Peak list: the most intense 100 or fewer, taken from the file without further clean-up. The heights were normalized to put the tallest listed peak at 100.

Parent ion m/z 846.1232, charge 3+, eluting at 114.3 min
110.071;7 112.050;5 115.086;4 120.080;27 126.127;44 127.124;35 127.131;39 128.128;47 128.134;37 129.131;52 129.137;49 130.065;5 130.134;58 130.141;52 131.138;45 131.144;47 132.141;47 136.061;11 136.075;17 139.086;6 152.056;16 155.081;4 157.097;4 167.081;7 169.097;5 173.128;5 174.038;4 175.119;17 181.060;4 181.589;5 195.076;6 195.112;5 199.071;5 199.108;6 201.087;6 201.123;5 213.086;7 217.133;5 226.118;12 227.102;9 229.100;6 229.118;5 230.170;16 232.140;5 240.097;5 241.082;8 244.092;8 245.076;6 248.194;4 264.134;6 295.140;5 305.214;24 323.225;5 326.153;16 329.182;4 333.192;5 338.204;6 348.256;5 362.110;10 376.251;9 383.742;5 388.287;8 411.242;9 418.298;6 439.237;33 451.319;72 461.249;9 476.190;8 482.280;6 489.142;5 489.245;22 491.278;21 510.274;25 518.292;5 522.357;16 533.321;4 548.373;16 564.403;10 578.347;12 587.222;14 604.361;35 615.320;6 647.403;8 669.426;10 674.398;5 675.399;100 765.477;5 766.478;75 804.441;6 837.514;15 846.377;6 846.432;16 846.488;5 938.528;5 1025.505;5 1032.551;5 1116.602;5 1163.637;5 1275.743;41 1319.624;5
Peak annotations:
m/z 451.319: y1
m/z 522.357: y2
m/z 669.426: y3
m/z 766.478: y4
m/z 383.742: y4 2+
m/z 837.514: y5
m/z 1275.743: y9
m/z 376.251: b1
m/z 491.278: b2
m/z 604.361: b3
m/z 675.399: b4
m/z 938.528: b7-H3PO4
m/z 1163.637: b9-H3PO4
m/z 348.256: a1
m/z 647.403: a4
m/z 169.097: int(AP)
m/z 195.112: int(PP)
m/z 201.123: int(DL-CO)
m/z 226.118: int(PQ)
m/z 229.100: int(PM)
m/z 229.118: int(DL)
m/z 326.153: int(PPM)
m/z 362.110: int(PPS[+79.9663])
m/z 439.237: int(PPML)
m/z 510.274: int(PPMLA)
m/z 587.222: int(PPS[+79.9663]PQ)
m/z 120.080: imm(F)
m/z 305.214: cleaved tag
m/z 126.127: reporter
m/z 127.124: reporter
m/z 127.131: reporter
m/z 128.128: reporter
m/z 128.134: reporter
m/z 129.131: reporter
m/z 129.137: reporter
m/z 130.134: reporter
m/z 130.141: reporter
m/z 131.138: reporter
m/z 131.144: reporter
m/z 132.141: reporter
Potential peptides:
- [+304.2071]-ADLAPPS[+79.9663]PQPPMLAPFAK[+304.2071], near certain, 99%
Monoisotopic mass: 2535.3458 Da
Mass error: +0.8 ppm
Backbone bonds with an ion: 10 of 17
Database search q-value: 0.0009
Organism: Mus musculus
Measured neutral mass: 2535.348 Da

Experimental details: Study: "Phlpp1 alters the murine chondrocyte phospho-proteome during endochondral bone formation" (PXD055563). Source species: Mus musculus. Sample details: material: chondrocytes; extract: phosphopeptide enriched (Fe-NTA); fraction: 07. enzyme=trypsin. Spectrometer: Orbitrap Fusion Lumos.